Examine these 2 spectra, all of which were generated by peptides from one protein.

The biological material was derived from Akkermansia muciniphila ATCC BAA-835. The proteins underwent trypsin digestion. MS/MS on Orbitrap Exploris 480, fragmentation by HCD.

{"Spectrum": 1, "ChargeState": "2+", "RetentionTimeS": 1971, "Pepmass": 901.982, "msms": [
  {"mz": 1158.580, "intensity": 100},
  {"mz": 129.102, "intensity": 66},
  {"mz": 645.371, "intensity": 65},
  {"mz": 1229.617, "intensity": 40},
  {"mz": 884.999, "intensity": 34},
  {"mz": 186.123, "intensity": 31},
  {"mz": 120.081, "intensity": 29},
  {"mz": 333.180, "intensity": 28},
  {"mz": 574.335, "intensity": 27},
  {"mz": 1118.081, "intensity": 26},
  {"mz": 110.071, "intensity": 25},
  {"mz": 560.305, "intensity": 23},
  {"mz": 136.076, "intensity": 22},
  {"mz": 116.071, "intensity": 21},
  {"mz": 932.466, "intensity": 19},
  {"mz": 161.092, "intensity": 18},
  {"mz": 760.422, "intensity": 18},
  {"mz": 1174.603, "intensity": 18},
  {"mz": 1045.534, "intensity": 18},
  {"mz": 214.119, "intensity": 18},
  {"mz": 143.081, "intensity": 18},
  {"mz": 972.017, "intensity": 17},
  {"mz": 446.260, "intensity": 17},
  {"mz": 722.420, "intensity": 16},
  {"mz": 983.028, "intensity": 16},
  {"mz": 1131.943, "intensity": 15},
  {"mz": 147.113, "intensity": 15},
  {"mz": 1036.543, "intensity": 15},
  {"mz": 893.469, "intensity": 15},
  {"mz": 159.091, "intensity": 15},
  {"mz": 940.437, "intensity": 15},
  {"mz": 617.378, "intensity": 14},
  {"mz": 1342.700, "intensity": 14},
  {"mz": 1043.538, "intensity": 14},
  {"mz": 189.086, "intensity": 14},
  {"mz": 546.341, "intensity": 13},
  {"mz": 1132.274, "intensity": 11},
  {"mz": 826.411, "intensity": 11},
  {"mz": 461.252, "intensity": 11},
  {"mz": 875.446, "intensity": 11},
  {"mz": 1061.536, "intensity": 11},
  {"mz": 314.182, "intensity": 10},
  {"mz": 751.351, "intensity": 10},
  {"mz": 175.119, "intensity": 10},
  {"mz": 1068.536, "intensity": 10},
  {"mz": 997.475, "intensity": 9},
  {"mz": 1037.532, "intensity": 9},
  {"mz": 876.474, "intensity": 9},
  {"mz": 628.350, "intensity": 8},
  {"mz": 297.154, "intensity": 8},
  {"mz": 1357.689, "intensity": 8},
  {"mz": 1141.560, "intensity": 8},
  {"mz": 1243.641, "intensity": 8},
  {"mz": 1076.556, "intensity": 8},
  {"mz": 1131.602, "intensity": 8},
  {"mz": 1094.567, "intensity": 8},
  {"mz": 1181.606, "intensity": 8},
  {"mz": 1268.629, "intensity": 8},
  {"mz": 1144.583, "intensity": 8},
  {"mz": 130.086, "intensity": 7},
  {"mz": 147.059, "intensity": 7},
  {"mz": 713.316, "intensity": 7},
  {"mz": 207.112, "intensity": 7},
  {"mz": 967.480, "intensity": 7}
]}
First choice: KGQFLAPWDTVNIGEK (highly likely, 90%)
Peak labels:
immonium F	120.08
y1-H2O	129.10
y1-NH3	130.09
y1	147.11
immonium W	159.09
b2	186.12
internal VN	214.12
b3-NH3	297.15
b3	314.18
y3	333.18
y4	446.26
b4	461.25
a5	546.34
y5	560.31
b5	574.34
a6	617.38
b6-NH3	628.35
b6	645.37
y7	760.42
y8	875.45
p-NH3²⁺	893.47
b9	1043.54
y9	1061.54
y10-NH3	1141.56
b10	1144.58
y10	1158.58
y11	1229.62
b11	1243.64
y12	1342.70
b12	1357.69

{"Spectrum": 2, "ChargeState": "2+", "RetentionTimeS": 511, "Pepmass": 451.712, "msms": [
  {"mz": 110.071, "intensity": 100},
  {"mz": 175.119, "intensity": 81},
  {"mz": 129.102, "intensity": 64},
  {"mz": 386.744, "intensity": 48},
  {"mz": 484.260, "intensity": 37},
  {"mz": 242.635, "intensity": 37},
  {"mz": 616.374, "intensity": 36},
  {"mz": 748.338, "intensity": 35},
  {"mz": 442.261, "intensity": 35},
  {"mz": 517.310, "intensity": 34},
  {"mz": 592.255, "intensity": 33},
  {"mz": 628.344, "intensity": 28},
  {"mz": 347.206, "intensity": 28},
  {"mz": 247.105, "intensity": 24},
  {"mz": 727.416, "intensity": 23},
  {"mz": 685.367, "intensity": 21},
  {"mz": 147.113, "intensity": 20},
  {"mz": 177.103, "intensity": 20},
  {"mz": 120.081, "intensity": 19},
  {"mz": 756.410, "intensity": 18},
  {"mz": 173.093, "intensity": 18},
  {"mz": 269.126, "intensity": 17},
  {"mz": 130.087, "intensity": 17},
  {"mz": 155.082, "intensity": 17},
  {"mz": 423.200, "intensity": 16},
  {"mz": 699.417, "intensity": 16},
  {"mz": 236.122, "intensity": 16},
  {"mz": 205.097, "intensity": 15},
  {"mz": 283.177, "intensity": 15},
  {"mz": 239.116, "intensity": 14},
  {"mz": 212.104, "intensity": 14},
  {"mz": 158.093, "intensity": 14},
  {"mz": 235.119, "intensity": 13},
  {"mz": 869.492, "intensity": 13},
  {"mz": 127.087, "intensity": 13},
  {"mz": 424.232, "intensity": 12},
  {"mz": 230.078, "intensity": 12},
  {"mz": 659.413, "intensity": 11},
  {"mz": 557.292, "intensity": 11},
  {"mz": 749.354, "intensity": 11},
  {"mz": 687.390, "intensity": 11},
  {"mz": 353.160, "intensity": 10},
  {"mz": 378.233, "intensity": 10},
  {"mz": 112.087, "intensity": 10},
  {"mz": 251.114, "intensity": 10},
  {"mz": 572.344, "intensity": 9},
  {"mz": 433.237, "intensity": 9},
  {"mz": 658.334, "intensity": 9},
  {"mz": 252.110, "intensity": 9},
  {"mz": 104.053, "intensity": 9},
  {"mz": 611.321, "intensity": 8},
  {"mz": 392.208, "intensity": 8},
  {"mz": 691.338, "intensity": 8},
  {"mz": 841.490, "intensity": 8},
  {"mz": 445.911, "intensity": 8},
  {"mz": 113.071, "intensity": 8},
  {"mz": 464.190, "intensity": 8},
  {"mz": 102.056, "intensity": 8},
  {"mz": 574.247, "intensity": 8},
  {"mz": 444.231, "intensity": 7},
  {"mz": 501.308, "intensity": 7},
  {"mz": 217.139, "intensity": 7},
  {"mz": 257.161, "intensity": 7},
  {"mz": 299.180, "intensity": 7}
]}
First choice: GPGVQEGCR (almost certain, 99%)
Peak labels:
immonium E	102.06
immonium R-NH3	112.09
a2	127.09
b2	155.08
y1-NH3	158.09
y1	175.12
b3	212.10
y8²⁺	423.20
y4	464.19
y5-H2O	574.25
y5	592.26
y7	748.34

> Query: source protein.
3-deoxy-8-phosphooctulonate synthase (Amuc_0676, B2UPX8).

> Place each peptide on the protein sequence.
GPGVQEGCR (67-75), KGQFLAPWDTVNIGEK (135-150).

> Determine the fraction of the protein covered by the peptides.
The peptides include 25 of the 271 residues of the protein (9%).